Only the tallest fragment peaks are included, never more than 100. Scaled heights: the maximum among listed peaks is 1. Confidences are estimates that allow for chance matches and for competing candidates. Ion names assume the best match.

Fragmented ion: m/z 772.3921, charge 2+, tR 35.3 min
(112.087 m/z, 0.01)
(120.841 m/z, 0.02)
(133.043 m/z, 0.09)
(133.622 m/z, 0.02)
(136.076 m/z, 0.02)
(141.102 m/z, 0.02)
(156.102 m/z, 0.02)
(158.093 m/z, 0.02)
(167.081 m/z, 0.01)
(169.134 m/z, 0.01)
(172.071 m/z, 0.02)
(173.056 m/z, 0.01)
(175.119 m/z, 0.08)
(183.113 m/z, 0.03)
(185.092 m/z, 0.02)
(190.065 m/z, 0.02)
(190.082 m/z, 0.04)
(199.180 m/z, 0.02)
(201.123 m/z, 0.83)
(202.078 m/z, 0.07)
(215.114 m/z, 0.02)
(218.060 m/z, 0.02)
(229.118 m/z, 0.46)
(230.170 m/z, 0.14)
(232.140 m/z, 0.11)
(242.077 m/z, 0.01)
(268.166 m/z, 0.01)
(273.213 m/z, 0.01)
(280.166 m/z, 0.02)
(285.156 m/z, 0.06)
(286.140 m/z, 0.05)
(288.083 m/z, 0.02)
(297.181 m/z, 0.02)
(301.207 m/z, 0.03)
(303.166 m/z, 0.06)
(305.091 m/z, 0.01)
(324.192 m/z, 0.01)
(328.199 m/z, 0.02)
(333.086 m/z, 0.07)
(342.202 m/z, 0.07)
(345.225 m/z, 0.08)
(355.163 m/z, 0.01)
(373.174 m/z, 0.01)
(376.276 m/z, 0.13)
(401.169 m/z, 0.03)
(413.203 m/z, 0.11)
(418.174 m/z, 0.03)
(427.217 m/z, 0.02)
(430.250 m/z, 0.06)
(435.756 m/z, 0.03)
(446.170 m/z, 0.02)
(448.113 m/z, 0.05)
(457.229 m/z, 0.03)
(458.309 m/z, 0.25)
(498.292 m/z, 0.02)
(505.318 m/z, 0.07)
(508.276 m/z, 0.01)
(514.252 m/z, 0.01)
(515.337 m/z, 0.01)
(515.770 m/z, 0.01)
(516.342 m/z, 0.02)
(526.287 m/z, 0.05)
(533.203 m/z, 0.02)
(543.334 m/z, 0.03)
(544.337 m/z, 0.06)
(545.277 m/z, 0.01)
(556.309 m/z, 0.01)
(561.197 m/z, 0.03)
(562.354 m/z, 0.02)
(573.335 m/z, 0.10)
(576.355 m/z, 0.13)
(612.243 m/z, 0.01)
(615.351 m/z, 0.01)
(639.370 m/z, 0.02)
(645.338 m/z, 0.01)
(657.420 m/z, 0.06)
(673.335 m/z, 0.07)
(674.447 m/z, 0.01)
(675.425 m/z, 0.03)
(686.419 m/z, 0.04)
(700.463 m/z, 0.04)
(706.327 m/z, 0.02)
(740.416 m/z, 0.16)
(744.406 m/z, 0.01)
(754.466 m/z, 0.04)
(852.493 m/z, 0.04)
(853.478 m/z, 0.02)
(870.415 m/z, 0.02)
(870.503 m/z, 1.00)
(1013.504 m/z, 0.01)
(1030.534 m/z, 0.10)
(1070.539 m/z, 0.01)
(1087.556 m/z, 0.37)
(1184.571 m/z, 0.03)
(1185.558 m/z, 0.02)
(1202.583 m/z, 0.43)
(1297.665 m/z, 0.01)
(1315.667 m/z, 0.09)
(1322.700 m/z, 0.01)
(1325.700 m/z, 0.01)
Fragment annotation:
| m/z | ion |
|---|---|
| 112.087 | imm(R-NH3) |
| 133.043 | imm(C(cam)) |
| 158.093 | y_1-NH3 |
| 167.081 | PS-H2O internal |
| 173.056 | DG internal |
| 175.119 | y_1 |
| 185.092 | PS internal |
| 190.065 | GC(+57.02)-CO internal |
| 201.123 | a_2 |
| 215.114 | y_2-NH3 |
| 218.060 | GC(+57.02) internal |
| 229.118 | b_2 |
| 232.140 | y_2 |
| 286.140 | IDG internal |
| 324.192 | b_3-H2O |
| 328.199 | y_3-NH3 |
| 333.086 | DGC(+57.02) internal |
| 342.202 | b_3 |
| 345.225 | y_3 |
| 413.203 | PSID internal |
| 435.756 | y_8++ |
| 446.170 | IDGC(+57.02) internal |
| 457.229 | b_4 |
| 458.309 | y_4 |
| 514.252 | b_5 |
| 515.770 | y_9++ |
| 526.287 | PSIDI internal |
| 556.309 | y_5-NH3 |
| 573.335 | y_5 |
| 639.370 | PSIDII internal |
| 686.419 | y_6 |
| 852.493 | y_8-H2O |
| 853.478 | y_8-NH3 |
| 870.503 | y_8 |
| 1013.504 | y_9-NH3 |
| 1030.534 | y_9 |
| 1070.539 | y_10-NH3 |
| 1087.556 | y_10 |
| 1184.571 | y_11-H2O |
| 1185.558 | y_11-NH3 |
| 1202.583 | y_11 |
| 1297.665 | y_12-H2O |
| 1315.667 | y_12 |
Possible identities:
* DIIDGC(+57.02)PSIDIIGR, 0.99
PTMs: carbamidomethylation on C6
Elemental formula: C65H110N18O23S
Theoretical neutral mass: 1542.7712 Da
Matched intensity: 71%
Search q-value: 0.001
Order not shown by the fragments: D1-I2, P7-S8

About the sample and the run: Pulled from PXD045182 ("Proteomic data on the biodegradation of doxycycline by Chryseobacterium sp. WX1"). The sample was obtained from Chryseobacterium sp. P567. Sample details: strain: WX1; material: cells; time: 24 h; medium: doxycycline degradation medium. Proteins were cut into peptides with trypsin. Peptides were fragmented with HCD and the spectra were recorded on Orbitrap Exploris 480.